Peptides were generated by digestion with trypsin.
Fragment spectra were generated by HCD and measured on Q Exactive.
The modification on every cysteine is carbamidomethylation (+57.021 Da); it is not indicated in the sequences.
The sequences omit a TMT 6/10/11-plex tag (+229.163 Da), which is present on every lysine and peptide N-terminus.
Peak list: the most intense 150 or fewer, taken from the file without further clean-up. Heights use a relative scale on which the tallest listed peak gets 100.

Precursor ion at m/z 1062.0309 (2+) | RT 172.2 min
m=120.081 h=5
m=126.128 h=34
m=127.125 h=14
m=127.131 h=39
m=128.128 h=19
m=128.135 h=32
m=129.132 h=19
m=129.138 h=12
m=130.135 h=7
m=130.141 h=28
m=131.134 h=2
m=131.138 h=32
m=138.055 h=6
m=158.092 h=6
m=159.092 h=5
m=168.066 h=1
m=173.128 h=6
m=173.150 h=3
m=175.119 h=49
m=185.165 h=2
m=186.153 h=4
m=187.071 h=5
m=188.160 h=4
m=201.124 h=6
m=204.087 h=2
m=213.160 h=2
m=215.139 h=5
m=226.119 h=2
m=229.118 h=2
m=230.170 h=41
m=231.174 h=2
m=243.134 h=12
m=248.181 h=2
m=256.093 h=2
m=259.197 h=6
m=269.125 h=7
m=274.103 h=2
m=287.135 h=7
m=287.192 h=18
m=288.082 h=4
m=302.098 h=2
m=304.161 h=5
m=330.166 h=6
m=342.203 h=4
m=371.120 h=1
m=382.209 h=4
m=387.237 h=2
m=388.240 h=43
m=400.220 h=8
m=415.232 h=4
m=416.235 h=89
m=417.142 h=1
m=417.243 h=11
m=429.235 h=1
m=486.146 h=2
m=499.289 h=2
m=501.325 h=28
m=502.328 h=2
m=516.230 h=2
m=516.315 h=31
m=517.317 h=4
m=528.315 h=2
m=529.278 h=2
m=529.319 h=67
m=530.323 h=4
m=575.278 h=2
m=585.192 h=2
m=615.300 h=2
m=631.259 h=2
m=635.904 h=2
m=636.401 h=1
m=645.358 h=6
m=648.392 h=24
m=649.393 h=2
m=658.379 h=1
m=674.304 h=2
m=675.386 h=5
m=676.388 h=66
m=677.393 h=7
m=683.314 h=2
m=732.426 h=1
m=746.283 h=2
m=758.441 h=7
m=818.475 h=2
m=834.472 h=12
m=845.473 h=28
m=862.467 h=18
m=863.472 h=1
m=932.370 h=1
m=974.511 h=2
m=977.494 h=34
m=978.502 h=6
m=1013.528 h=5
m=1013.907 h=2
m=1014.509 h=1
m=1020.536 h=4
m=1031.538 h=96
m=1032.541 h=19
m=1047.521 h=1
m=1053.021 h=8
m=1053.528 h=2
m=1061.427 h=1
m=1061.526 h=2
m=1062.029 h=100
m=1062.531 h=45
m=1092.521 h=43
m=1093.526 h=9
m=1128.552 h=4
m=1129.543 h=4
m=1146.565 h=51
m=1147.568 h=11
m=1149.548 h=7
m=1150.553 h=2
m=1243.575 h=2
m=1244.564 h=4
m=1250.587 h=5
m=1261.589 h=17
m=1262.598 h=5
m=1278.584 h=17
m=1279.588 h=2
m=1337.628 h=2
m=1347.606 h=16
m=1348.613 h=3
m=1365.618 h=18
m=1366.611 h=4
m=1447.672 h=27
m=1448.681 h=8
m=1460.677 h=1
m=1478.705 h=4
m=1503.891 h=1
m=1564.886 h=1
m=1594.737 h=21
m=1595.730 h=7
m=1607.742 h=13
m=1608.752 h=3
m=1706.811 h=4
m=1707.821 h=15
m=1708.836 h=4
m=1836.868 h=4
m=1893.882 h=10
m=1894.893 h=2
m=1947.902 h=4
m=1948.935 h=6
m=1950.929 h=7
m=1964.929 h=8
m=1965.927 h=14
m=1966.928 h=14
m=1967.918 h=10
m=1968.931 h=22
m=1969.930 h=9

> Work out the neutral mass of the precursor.
The expression (m/z − 1.00728) × 2 evaluates to 2122.047 Da.

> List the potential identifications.
GELFWDDGESLEVLER
Confidence in the match: confident, 99%

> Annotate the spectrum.
175.12,y1
304.16,y2
417.24,y3
516.32,y4
645.36,y5
758.44,y6
845.47,y7
974.51,y8
1031.54,y9
1146.57,y10
1261.59,y11
1447.67,y12
1594.74,y13
1707.82,y14
1836.87,y15
287.19,b1
416.24,b2
529.32,b3
676.39,b4
862.47,b5
977.49,b6
1092.52,b7
1149.55,b8
1278.58,b9
1365.62,b10
1478.71,b11
1607.74,b12
1706.81,b13
1948.94,b15
158.09,y1-NH3
287.14,y2-NH3
400.22,y3-NH3
499.29,y4-NH3
1013.53,y9-H2O
1014.51,y9-NH3
1128.55,y10-H2O
1129.54,y10-NH3
1243.58,y11-H2O
1244.56,y11-NH3
658.38,b4-H2O
1347.61,b10-H2O
259.20,a1
388.24,a2
501.33,a3
648.39,a4
834.47,a5
1250.59,a9
1337.63,a10
1053.02,precursor-H2O^2+
1062.03,precursor^2+
173.13,internal SL-CO
185.17,internal VL-CO
187.07,internal GE
201.12,internal SL
213.16,internal VL
215.14,internal EL-CO
229.12,internal EV
243.13,internal EL
256.09,internal GES-H2O
274.10,internal GES
288.08,internal DDG
302.10,internal DGE
330.17,internal ESL
342.20,internal LEV
417.14,internal WDD
429.24,internal SLEV
120.08,imm(F)
159.09,imm(W)
230.17,tag ion
126.13,reporter ion
127.13,reporter ion
127.13,reporter ion
128.13,reporter ion
128.14,reporter ion
129.13,reporter ion
129.14,reporter ion
130.14,reporter ion
130.14,reporter ion
131.13,reporter ion
131.14,reporter ion
231.17,tag ion 13C
502.33,a3 13C
517.32,y4 13C
530.32,b3 13C
649.39,a4 13C
677.39,b4 13C
863.47,b5 13C
978.50,b6 13C
1032.54,y9 13C
1053.53,precursor-H2O^2+ 13C
1062.53,precursor^2+ 13C
1093.53,b7 13C
1147.57,y10 13C
1150.55,b8 13C
1262.60,y11 13C
1279.59,b9 13C
1348.61,b10-H2O 13C
1366.61,b10 13C
1448.68,y12 13C
1595.73,y13 13C
1608.75,b12 13C
1708.84,y14 13C

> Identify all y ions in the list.
y1, y2, y3, y4, y5, y6, y7, y8, y9, y10, y11, y12, y13, y14 and y15.

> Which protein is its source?
Lysosomal alpha-glucosidase (GAA, P10253), residues 855 to 870.

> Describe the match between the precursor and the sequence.
Calculated m/z 1062.0284 implies an error of +2.4 ppm.